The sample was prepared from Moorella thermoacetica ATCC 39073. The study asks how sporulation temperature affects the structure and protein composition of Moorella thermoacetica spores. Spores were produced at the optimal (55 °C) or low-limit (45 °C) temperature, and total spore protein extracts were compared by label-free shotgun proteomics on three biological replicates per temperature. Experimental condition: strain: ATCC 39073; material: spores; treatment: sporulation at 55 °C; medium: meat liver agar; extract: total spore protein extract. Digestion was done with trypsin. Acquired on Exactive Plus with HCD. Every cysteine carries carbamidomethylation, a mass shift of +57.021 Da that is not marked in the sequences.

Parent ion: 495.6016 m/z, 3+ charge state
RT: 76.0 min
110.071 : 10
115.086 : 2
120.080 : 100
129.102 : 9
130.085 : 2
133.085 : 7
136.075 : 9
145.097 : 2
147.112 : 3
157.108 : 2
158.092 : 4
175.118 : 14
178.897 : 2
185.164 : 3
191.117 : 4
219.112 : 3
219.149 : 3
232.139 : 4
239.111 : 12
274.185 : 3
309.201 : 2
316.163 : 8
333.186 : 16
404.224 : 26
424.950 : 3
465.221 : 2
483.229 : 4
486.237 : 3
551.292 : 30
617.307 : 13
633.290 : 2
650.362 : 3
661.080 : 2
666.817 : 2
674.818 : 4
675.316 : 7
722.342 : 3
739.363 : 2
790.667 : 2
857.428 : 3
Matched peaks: y1 175.118; y2 232.139; y3 333.186; y4 404.224; y5 551.292; y6 650.362; y1-H2O 157.108; y1-NH3 158.092; y3-NH3 316.163; FA-CO internal 191.117; FA internal 219.112; imm(F) 120.080
Assignment: IPFASTFAVFATGR
Certainty: 0.90
PTMs: none
Elemental formula: C71H105N17O18
Precursor error: +0.4 ppm
Neutral mass: 1483.783 Da
Residues whose order the peaks leave open: I1-A8